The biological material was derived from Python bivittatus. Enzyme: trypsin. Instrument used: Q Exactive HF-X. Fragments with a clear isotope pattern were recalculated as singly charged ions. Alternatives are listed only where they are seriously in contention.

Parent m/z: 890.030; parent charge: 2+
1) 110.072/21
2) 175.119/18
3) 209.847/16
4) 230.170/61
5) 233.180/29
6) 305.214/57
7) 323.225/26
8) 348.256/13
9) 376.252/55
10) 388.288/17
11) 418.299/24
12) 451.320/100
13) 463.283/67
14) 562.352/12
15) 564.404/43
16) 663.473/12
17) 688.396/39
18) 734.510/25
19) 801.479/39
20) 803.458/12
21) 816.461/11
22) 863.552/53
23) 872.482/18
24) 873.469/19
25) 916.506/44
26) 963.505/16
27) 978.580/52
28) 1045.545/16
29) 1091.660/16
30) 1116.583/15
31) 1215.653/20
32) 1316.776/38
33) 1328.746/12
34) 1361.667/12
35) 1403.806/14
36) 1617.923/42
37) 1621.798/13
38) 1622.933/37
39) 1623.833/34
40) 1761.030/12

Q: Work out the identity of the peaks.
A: y1 +K(+304.21) = 451.32, y2 +L = 564.40, y3 +V = 663.47, y4 +A = 734.51, y5 +E = 863.55, y6 +N(+0.98) = 978.58, y7 +L = 1091.66, y9 +PQ = 1316.78, y10 +S = 1403.81, b1 +(+304.21)-A = 376.25, b2 +S = 463.28, b4 +PQ = 688.40, b5 +L = 801.48, b6 +N(+0.98) = 916.51, b7 +E = 1045.55, b8 +A = 1116.58, b9 +V = 1215.65, b10 +L = 1328.75, a1 = 348.26, tag ion = 305.21

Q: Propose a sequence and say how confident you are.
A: (+304.21)-ASPQLN(+0.98)EAVLK(+304.21) (prob. 99%)

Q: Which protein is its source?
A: Collagen alpha-3(VI) chain isoform X1 (COL6A3, A0A9F5IM57), residues 2314 to 2324.

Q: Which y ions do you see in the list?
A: y1, y2, y3, y4, y5, y6, y7, y9 and y10.

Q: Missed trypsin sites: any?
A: No site was missed.